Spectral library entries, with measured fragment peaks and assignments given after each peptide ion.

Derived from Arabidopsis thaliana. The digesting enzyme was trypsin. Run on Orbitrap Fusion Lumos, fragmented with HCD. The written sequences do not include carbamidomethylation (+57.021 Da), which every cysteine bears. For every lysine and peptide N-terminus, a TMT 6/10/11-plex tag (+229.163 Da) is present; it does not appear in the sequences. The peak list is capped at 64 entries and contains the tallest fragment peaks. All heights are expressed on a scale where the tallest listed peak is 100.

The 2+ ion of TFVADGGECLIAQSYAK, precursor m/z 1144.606
133.043	3	imm C(cam)
173.150	6	?
175.156	6	?
178.305	5	?
178.315	7	?
186.153	3	?
188.160	6	?
204.087	3	?
230.170	85	whole tag
287.192	8	?
303.223	15	a1
313.208	4	?
331.218	46	b1
376.276	58	y1
388.187	3	?
434.261	4	?
447.314	41	y2
450.292	15	a2
460.276	7	b2-H2O
478.287	70	b2
517.208	4	?
538.266	3	?
549.360	23	a3
577.356	65	b3
610.377	28	y3
620.397	5	a4
632.236	4	?
648.392	30	b4
691.433	5	?
697.409	47	y4
763.420	100	b5
807.456	5	y5-H2O
808.444	9	y5-NH3
816.357	3	?
820.441	12	b6
825.467	32	y5
861.470	3	?
877.463	14	b7
896.505	61	y6
978.511	7	a8
1006.505	27	b8
1009.589	21	y7
1075.526	8	?
1122.672	9	y8
1135.598	9	precursor-H2O++
1136.098	16	precursor-NH3++
1138.540	11	a9
1166.535	33	b9
1188.612	6	?
1251.624	10	a10
1279.619	34	b10
1282.703	11	y9
1364.709	4	a11
1392.703	26	b11
1411.739	3	y10
1463.741	14	b12
1468.762	4	y11
1525.787	27	y12
1591.797	5	b13
1592.800	5	b13 isotope
1640.817	8	y13
1711.853	9	y14
1712.853	13	y14 isotope
1811.917	4	?
Match confidence: 99%